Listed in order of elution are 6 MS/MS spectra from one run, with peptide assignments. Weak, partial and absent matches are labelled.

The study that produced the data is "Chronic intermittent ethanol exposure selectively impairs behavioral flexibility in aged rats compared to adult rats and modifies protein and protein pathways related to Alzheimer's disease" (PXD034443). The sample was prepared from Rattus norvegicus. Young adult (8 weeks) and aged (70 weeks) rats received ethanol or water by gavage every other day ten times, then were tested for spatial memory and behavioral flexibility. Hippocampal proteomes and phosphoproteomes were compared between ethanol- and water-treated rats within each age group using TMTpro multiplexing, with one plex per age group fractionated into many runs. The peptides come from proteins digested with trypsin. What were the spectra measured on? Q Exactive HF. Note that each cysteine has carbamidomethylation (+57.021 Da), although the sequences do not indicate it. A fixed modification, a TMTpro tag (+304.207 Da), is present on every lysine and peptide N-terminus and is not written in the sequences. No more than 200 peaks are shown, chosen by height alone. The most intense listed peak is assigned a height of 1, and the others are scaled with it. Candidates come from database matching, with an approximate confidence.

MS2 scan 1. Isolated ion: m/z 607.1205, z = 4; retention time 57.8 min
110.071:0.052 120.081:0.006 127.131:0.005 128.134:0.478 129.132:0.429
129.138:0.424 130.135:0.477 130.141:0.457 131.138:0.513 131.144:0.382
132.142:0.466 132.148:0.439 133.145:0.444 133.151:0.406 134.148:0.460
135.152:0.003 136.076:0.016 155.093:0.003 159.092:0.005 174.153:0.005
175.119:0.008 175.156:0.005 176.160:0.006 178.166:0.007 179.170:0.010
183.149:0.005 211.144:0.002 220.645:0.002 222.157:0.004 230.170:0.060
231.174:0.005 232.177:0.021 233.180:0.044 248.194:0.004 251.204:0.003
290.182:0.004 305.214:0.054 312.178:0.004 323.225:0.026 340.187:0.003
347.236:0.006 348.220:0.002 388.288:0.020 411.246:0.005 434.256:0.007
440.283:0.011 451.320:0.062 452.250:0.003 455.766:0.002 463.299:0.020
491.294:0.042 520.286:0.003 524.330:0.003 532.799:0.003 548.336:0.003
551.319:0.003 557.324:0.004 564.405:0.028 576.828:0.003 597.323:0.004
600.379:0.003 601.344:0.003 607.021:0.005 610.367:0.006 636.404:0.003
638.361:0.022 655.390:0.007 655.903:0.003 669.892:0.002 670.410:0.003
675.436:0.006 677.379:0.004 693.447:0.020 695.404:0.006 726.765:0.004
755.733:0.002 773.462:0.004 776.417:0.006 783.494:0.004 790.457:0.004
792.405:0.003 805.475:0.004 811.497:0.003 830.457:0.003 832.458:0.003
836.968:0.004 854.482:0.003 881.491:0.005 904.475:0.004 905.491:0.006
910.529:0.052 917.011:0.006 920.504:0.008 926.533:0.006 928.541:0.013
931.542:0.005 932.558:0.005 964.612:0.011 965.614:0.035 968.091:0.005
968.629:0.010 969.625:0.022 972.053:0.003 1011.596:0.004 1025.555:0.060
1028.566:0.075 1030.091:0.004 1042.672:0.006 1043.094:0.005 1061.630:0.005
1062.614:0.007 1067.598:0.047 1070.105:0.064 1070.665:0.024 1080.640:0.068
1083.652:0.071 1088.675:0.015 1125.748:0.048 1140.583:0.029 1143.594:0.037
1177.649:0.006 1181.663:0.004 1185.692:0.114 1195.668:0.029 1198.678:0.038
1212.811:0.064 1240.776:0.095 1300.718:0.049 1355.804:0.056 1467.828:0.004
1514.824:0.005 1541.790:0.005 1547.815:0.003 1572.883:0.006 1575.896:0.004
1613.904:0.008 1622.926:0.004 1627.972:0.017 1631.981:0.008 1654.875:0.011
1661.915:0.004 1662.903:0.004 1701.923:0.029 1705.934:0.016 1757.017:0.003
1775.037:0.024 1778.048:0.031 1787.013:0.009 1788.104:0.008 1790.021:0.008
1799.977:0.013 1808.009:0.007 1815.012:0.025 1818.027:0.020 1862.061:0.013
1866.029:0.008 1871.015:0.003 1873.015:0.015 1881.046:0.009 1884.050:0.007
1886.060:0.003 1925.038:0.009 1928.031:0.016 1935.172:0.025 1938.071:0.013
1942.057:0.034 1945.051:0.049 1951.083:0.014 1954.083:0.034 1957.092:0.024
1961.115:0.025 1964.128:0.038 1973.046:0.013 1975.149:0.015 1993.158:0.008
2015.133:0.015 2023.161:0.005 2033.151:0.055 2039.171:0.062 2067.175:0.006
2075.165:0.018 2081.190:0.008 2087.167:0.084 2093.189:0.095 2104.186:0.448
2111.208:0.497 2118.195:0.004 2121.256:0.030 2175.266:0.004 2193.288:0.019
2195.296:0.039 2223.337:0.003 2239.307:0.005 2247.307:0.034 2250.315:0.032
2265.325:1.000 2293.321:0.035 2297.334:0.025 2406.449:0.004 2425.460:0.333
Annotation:
y1 451.320
y2 564.405
y3 693.447
y4 1125.748
y5 1240.776
y6 1355.804
y7 1788.104
y8 1935.172
y8^2+ 968.091
b1 491.294
b2 638.361
b3 1070.665
b4 1185.692
b5 1300.718
b7 1862.061
b7^2+ 931.542
b8 1975.149
y3-H2O 675.436
y6-NH3^2+ 669.892
a1 463.299
a2 610.367
a3 1042.672
parent 2425.460
immonium F 120.081
immonium W 159.092
tag ion 305.214
reporter 127.131
reporter 128.134
reporter 129.132
reporter 129.138
reporter 130.135
reporter 130.141
reporter 131.138
reporter 131.144
reporter 132.142
reporter 132.148
reporter 133.145
reporter 133.151
reporter 134.148
reporter 135.152
Peptide call: WFKN(+0.98)DKEIK (90%)
Error: +0.2 ppm; Bond coverage: 8 of 8; Order taken from the database: none

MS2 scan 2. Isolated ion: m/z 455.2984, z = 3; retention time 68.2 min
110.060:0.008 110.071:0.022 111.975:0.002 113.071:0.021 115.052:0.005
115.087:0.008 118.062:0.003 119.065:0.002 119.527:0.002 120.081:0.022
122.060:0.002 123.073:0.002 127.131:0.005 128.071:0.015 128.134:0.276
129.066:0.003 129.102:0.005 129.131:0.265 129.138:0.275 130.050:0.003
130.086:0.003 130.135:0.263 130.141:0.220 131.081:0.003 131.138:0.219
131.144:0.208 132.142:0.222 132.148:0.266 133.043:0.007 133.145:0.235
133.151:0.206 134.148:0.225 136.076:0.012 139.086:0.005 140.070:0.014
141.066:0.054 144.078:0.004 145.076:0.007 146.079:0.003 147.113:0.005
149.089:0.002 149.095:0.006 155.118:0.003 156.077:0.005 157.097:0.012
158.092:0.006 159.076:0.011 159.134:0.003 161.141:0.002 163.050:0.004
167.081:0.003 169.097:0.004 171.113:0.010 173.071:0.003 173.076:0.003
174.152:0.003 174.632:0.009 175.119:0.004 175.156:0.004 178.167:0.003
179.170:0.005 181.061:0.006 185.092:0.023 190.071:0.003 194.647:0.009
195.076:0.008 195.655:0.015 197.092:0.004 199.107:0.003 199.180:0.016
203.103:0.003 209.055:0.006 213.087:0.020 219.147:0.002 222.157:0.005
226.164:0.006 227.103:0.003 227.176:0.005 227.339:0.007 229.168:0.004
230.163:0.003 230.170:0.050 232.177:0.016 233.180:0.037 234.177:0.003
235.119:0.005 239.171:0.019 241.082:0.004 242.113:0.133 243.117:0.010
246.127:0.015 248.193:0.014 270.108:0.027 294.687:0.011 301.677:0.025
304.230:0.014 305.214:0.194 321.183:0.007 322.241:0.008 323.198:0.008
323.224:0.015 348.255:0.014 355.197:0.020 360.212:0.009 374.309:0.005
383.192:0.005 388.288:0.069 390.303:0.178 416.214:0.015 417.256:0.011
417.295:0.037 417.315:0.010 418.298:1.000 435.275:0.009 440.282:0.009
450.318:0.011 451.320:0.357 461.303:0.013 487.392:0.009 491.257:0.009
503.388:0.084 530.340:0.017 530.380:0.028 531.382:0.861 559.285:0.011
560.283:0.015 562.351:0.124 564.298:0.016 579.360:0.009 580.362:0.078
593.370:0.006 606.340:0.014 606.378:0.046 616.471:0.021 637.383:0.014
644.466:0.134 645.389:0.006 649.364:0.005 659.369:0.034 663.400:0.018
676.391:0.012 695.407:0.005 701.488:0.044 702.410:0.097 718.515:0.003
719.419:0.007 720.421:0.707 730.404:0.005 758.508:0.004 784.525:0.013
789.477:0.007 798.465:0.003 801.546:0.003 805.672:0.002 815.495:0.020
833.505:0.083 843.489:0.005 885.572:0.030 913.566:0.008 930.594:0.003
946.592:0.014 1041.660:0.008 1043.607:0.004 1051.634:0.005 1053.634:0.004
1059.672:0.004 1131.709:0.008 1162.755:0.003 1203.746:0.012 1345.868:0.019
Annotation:
y1 451.320
y1^2+ 226.164
y2 580.362
y3 663.400
y4 720.421
y5 833.505
y5^2+ 417.256
y6 946.592
b1 418.298
b2 531.382
b3 644.466
b4 701.488
b5 784.525
b6 913.566
y2-H2O 562.351
y3-H2O 645.389
y3-H2O^2+ 323.198
y4-H2O 702.410
y5-H2O 815.495
a1 390.303
a2 503.388
a3 616.471
a6 885.572
internal GT(-18.01)-CO 113.071
internal GT(-18.01) 141.066
internal LG 171.113
internal T(-18.01)E-CO 185.092
internal T(-18.01)E-H2O 195.076
internal LL-CO 199.180
internal T(-18.01)E 213.087
internal LL 227.176
internal GT(-18.01)E 270.108
internal LGT(-18.01)E 383.192
tag ion 305.214
reporter 127.131
reporter 128.134
reporter 129.131
reporter 129.138
reporter 130.135
reporter 130.141
reporter 131.138
reporter 131.144
reporter 132.142
reporter 132.148
reporter 133.145
reporter 133.151
reporter 134.148
Peptide call: LLLGT(-18.01)EK (85%)
Error: +0.1 ppm; Bond coverage: 6 of 6; Order taken from the database: none

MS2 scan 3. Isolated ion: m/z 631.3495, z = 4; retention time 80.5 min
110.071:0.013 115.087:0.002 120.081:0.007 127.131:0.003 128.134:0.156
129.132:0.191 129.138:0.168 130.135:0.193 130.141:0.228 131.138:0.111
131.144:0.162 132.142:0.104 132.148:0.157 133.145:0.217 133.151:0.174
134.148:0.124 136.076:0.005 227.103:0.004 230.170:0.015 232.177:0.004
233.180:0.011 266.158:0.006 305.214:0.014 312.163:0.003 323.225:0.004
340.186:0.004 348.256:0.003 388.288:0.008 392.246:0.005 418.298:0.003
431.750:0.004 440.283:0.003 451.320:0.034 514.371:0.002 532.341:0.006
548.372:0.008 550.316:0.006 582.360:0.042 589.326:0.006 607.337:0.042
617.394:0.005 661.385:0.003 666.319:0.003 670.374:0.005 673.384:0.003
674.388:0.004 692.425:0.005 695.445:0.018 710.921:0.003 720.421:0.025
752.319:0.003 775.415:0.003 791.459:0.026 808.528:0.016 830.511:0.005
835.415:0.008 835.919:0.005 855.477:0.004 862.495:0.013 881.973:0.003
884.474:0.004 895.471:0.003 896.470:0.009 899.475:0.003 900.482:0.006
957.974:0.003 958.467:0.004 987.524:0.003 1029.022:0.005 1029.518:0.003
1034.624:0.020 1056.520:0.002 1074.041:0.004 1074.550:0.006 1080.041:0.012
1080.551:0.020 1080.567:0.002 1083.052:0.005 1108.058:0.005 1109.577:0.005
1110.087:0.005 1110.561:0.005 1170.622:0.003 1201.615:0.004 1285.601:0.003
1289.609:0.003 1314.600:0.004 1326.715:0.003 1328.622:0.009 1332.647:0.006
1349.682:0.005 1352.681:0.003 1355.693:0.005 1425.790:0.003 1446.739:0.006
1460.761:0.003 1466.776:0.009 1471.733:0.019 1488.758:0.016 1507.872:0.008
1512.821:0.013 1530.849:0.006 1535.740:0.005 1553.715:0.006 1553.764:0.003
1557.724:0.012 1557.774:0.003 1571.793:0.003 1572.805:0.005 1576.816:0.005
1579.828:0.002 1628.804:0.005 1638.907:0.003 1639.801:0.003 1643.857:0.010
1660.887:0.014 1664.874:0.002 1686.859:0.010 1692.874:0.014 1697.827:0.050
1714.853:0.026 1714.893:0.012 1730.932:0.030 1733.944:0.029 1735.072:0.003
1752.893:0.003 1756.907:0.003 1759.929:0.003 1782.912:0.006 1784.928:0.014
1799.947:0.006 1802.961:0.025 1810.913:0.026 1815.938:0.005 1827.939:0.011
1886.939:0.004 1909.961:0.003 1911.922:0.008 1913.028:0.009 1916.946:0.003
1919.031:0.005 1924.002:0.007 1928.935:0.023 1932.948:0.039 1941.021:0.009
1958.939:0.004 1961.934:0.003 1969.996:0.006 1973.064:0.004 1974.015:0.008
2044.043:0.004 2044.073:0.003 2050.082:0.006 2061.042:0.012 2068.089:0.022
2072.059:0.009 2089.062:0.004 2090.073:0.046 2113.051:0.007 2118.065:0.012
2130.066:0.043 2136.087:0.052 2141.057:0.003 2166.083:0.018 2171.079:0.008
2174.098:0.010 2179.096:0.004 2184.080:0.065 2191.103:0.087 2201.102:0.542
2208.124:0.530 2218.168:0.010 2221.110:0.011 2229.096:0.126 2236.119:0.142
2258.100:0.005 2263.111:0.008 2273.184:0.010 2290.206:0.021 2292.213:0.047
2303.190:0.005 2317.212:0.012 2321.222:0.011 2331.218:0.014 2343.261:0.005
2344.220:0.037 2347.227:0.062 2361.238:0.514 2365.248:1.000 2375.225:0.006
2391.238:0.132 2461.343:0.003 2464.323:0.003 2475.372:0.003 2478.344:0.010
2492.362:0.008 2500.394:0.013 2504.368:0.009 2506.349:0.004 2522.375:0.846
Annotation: none made
Peptide call: no reliable match

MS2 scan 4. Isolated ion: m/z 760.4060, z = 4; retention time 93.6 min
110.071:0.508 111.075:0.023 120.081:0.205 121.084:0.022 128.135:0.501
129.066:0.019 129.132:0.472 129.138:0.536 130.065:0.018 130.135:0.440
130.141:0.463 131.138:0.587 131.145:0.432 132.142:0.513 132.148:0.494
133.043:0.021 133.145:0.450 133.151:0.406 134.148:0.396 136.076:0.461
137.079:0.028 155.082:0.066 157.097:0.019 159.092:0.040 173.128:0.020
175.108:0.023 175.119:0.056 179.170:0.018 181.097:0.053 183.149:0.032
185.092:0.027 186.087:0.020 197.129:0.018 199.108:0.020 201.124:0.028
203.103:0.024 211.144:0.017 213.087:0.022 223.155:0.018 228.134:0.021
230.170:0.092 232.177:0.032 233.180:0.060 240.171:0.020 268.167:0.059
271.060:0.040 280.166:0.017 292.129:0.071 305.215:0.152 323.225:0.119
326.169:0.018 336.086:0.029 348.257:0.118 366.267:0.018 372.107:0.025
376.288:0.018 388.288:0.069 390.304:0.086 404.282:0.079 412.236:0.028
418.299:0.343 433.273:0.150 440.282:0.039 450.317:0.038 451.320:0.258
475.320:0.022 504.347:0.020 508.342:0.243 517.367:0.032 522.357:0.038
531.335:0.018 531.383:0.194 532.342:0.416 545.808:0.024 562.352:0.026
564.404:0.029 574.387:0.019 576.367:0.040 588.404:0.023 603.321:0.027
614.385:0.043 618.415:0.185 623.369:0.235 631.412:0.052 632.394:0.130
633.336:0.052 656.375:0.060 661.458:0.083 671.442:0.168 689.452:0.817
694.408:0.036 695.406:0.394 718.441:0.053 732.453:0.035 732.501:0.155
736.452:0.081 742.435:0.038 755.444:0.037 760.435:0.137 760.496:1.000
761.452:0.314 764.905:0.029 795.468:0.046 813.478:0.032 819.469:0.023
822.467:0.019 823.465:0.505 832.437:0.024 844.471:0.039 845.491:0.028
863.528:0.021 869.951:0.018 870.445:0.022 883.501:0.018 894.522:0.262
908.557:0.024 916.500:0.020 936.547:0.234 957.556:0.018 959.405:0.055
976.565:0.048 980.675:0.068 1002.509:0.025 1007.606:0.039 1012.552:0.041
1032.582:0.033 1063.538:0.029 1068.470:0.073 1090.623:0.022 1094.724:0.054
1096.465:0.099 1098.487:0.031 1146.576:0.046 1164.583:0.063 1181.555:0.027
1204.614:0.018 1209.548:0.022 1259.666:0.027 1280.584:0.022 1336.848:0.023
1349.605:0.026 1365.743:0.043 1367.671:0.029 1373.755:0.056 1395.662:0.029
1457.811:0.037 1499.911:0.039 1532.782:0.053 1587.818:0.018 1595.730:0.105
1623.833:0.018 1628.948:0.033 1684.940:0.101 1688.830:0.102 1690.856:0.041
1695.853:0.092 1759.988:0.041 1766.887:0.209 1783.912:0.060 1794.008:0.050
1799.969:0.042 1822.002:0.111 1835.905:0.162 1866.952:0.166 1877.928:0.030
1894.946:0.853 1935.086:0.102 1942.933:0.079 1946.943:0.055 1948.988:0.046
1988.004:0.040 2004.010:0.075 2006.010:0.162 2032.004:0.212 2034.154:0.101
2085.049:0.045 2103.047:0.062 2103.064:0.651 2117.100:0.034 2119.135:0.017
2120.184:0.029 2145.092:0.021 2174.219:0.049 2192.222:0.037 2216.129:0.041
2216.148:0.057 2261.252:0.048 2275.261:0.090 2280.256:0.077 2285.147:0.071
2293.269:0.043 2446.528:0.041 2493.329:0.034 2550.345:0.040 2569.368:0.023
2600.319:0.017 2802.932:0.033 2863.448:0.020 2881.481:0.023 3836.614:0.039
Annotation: none made
Peptide call: not identified

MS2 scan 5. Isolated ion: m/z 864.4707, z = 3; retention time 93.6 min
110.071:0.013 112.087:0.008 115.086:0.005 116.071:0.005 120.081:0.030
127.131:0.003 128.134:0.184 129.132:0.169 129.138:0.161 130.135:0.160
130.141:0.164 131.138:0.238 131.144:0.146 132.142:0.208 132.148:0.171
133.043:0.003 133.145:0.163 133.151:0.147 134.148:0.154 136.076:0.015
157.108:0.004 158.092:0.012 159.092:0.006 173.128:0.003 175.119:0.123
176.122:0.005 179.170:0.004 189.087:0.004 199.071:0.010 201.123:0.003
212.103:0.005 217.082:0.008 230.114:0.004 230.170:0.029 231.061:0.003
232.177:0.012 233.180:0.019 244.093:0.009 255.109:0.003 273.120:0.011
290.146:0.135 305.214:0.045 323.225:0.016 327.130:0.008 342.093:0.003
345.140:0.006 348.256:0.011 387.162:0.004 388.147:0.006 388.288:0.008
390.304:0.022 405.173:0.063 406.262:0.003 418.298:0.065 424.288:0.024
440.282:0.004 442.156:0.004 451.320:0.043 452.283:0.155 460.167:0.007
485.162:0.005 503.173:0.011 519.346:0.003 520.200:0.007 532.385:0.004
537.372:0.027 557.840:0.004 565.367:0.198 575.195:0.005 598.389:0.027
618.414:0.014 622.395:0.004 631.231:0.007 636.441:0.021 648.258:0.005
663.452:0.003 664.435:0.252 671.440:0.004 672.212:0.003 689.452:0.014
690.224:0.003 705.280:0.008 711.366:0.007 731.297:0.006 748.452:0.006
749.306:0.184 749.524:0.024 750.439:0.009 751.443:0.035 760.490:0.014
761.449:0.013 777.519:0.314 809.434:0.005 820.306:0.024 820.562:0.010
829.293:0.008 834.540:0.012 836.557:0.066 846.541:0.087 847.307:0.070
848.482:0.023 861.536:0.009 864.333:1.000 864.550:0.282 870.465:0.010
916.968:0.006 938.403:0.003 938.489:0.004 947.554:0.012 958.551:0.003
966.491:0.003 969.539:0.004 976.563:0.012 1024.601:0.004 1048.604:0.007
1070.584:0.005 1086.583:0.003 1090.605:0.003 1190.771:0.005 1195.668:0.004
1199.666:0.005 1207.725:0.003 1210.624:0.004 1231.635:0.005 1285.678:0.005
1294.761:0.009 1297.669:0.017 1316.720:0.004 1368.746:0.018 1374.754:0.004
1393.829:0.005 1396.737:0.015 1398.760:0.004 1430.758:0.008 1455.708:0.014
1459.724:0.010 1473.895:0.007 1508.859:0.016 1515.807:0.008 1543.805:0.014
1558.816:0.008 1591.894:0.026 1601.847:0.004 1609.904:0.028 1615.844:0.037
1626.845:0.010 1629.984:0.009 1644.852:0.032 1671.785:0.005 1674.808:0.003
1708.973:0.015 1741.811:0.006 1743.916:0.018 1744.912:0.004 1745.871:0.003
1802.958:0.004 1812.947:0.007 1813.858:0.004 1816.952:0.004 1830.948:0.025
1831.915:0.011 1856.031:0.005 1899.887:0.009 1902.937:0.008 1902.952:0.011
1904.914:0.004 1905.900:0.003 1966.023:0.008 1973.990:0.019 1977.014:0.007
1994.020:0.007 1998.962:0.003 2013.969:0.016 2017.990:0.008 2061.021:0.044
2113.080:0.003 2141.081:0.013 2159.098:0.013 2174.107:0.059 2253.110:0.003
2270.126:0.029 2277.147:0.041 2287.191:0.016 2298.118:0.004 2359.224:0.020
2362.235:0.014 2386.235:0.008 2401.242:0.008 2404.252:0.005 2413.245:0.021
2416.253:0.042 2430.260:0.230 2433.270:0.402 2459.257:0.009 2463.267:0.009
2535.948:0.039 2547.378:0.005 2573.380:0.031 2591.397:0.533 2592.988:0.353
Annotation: none made
Peptide call: none found

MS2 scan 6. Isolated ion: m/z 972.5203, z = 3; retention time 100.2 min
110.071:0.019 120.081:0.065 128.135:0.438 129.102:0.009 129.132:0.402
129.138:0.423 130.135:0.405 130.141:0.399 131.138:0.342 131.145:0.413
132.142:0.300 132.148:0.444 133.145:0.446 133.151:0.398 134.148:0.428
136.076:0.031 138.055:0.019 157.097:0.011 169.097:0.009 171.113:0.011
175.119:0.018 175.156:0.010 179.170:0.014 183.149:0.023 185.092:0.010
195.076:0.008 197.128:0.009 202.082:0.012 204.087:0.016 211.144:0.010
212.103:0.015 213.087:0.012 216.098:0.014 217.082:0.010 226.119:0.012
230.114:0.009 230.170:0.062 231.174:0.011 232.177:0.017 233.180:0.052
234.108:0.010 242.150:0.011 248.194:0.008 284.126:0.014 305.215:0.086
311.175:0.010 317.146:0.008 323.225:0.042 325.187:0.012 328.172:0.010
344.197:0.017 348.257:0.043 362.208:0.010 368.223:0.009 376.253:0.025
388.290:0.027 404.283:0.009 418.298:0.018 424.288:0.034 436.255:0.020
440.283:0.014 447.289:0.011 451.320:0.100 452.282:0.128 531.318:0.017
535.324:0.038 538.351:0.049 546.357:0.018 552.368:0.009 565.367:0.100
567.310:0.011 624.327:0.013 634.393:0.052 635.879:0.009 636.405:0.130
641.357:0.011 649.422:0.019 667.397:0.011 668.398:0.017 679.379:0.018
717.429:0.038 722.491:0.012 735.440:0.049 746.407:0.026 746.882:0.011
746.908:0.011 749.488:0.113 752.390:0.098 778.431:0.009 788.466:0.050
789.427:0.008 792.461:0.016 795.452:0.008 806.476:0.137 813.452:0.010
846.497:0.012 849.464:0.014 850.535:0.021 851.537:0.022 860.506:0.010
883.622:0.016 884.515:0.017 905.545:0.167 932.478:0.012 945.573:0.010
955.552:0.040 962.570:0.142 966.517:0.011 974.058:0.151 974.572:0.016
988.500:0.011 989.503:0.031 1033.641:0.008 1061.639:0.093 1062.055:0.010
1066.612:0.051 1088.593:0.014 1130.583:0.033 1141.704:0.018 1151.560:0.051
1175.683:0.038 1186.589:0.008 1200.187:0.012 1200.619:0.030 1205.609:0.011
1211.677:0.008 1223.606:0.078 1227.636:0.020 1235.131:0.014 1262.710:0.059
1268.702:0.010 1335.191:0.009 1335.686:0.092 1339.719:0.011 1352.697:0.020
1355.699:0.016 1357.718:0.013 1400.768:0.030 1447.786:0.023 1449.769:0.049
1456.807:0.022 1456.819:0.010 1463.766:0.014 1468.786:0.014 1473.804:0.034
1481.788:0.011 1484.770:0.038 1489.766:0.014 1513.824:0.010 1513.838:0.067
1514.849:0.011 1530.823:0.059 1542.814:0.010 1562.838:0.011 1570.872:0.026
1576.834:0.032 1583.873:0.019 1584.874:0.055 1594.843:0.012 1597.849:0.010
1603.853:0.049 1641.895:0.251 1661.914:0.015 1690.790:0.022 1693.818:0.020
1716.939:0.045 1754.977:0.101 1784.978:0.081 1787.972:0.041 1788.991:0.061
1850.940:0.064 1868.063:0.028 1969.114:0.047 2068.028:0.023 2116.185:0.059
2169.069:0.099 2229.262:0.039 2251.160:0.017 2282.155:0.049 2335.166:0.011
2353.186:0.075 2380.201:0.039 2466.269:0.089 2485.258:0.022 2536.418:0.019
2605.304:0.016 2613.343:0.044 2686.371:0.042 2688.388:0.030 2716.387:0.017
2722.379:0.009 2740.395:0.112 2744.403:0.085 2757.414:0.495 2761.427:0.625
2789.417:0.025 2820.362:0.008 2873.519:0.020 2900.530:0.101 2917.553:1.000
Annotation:
y1 451.320
y2 538.351
y6 988.500
y7 1151.560
y9 1335.686
y11 1576.834
b1 452.282
b2 565.367
b3 636.405
b4 749.488
b5 850.535
b7 1066.612
b9 1339.719
b10-H2O 1449.769
a1 424.288
parent-H2O^3+ 966.517
immonium F 120.081
immonium Y 136.076
tag ion 305.215
reporter 128.135
reporter 129.132
reporter 129.138
reporter 130.135
reporter 130.141
reporter 131.138
reporter 131.145
reporter 132.142
reporter 132.148
reporter 133.145
reporter 133.151
reporter 134.148
b5 iso1 851.537
Peptide call: FLAITTDCLQLLAYGNQESK with a sodium ion in place of a proton (+21.982 Da) (unlocalised) (20%); alternatively FLAITTDCLQILAYGNQESK + a sodium ion in place of a proton (+21.982 Da) (site open) (20%)
I/L variants: identical fragment masses.